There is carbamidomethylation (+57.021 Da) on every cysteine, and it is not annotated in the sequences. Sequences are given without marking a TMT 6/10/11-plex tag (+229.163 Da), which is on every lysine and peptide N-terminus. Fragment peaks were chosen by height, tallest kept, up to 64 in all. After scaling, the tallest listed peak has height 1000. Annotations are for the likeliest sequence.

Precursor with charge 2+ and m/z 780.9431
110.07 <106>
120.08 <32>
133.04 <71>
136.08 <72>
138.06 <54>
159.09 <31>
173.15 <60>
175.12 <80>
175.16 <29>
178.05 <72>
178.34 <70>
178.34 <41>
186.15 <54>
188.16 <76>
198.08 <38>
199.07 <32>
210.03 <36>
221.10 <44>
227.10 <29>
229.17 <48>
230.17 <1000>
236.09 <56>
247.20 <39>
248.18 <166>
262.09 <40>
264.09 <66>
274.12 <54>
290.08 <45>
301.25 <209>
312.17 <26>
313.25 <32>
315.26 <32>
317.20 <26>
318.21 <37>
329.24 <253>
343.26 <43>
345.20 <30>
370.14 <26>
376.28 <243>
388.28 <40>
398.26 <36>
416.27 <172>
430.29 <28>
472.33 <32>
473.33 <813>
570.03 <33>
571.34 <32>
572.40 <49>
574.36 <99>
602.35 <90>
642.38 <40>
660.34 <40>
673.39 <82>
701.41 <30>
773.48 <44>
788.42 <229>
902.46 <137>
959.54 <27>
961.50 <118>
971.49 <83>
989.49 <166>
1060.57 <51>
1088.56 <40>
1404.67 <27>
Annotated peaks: 159.09 (imm(W)) | 230.17 (cleaved tag) | 274.12 (int SW) | 301.25 (a1) | 329.24 (b1) | 376.28 (y1) | 388.28 (a2) | 398.26 (b2-H2O) | 416.27 (b2) | 473.33 (y2) | 572.40 (y3) | 574.36 (a3) | 602.35 (b3) | 673.39 (b4) | 773.48 (y5) | 788.42 (b5) | 902.46 (b6) | 959.54 (y7) | 961.50 (a7) | 971.49 (b7-H2O) | 989.49 (b7) | 1060.57 (a8) | 1088.56 (b8)
Best hit: VSWADNSVPK [99%]
Modified residues: only the fixed ones; Formula: C65[13C]8H115N15[15N]2O20; Error: +0.2 ppm; Explained intensity: 67%; Bonds covered: 9 of 9

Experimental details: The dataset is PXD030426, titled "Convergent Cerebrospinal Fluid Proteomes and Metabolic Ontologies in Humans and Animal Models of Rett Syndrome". The study's record names Homo sapiens and Rattus norvegicus. Digested with trypsin. Instrument used: Orbitrap Fusion Lumos. Fragmentation used: HCD.